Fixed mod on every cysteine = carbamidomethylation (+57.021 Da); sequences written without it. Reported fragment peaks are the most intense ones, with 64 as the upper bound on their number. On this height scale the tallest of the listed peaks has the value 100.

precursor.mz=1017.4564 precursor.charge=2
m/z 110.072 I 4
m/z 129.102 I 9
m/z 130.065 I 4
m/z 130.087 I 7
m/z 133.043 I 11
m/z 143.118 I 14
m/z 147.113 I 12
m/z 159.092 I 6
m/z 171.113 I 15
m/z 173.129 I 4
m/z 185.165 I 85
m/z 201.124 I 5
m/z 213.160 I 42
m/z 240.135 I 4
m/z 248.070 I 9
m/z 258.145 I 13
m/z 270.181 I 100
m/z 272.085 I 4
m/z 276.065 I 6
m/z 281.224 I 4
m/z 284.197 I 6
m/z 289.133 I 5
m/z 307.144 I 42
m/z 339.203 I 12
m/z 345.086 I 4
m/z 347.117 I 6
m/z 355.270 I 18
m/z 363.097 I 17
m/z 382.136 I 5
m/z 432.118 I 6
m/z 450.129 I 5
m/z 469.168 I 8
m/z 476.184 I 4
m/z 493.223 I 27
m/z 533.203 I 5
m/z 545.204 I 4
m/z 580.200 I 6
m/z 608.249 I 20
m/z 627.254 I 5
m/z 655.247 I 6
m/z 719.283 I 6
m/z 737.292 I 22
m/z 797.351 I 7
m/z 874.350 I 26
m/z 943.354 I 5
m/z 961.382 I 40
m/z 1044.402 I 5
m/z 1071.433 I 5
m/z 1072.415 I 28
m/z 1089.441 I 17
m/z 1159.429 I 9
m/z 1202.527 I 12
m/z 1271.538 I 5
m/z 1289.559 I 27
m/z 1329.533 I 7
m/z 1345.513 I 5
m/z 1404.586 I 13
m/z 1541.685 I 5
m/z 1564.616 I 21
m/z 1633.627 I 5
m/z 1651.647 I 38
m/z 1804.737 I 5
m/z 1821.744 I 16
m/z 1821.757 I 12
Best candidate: VIGLSCDSIQSHEDWCK, confident
Modifications: only the fixed ones
Theoretical neutral mass: 2032.8983 Da
Matched intensity: 86%
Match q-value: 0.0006
Protein match: 1-Cys peroxiredoxin (LOC118267240, A0A2H1WM86)
Measured neutral mass: 2032.898 Da
Order taken from the database: V1-I2
Peaks accounted for: H immonium at 110.072, y1-H2O at 129.102, y1-NH3 at 130.087, C(cam) immonium at 133.043, internal-IG-CO at 143.118, y1 at 147.113, W immonium at 159.092, internal-IG at 171.113, internal-LS-CO at 173.129, a2 at 185.165, internal-LS at 201.124, b2 at 213.160, internal-GLS-H2O at 240.135, internal-SC at 248.070, internal-GLS at 258.145, b3 at 270.181, internal-CD at 276.065, internal-IGL at 284.197, y2-H2O at 289.133, y2 at 307.144, internal-SCD-H2O at 345.086, internal-WC at 347.117, internal-SCD at 363.097, internal-HED at 382.136, internal-SCDS at 450.129, internal-SHED at 469.168, internal-LSCD at 476.184, y3 at 493.223, y4 at 608.249, y5-H2O at 719.283, y5 at 737.292, y6 at 874.350, y7 at 961.382, y8-H2O at 1071.433, y8-NH3 at 1072.415, y8 at 1089.441, y9 at 1202.527, y10-H2O at 1271.538, y10 at 1289.559, y11 at 1404.586, b14 at 1541.685, y12 at 1564.616, y13-H2O at 1633.627, y13 at 1651.647, y15-NH3 at 1804.737, y15 at 1821.757

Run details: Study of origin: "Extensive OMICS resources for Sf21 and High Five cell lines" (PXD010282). Species in the dataset: Spodoptera frugiperda and Trichoplusia ni. Conditions of this sample: strain: Sf21; material: cells; extract: tryptic peptides, high pH reversed-phase prefractionated; method: MaxQuant Andromeda peak list, HCD FTMS. Protein digestion was performed with trypsin. Where isotope peaks gave a fragment's charge, it was converted to its singly charged m/z.